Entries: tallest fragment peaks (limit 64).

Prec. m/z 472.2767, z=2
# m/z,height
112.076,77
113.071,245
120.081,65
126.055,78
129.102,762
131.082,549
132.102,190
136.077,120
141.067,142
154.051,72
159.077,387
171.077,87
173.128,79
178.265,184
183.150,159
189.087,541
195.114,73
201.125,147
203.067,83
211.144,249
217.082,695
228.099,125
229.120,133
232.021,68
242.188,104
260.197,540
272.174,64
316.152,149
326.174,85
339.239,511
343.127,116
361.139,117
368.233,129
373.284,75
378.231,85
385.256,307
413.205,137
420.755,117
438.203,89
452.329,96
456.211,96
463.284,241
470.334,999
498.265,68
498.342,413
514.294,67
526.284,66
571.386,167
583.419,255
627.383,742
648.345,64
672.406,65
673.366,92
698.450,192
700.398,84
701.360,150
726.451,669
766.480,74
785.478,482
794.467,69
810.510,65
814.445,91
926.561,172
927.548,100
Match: GTSDLPLKL
Conf.: 0.99
Modified residues: none | Chemical formula: C42H74N10O14 | Calculated monoisotopic mass: 942.5386 Da | Intensity explained: 39% | Bond coverage: 7 of 8 | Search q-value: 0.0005 | Protein match: cAMP-dependent protein kinase inhibitor beta (PKIB, Q9C010) | Residues: 41-49 | Taxon: Homo sapiens | Measured neutral mass: 942.539 Da | Stretches of unproven order: G1-T2
Peak labels:
132.102,y1 +L
260.197,y2 +K
373.284,y3 +L
470.334,y4 +P
583.419,y5 +L
698.450,y6 +D
785.478,y7 +S
159.077,b2 +GT
361.139,b4 +SD
242.188,y2-H2O
141.067,b2-H2O
228.099,b3-H2O
343.127,b4-H2O
456.211,b5-H2O
131.082,a2
316.152,int. SDL
326.174,int. DLP
339.239,int. PLK
413.205,int. SDLP

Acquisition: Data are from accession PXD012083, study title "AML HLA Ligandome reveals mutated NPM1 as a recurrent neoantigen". Organism(s): Homo sapiens. The sample: clinical group: acute myeloid leukemia; extract: HLA-bound peptides (immunoprecipitation). These peptides were analyzed without prior protease digestion. Ion dissociation was performed by HCD.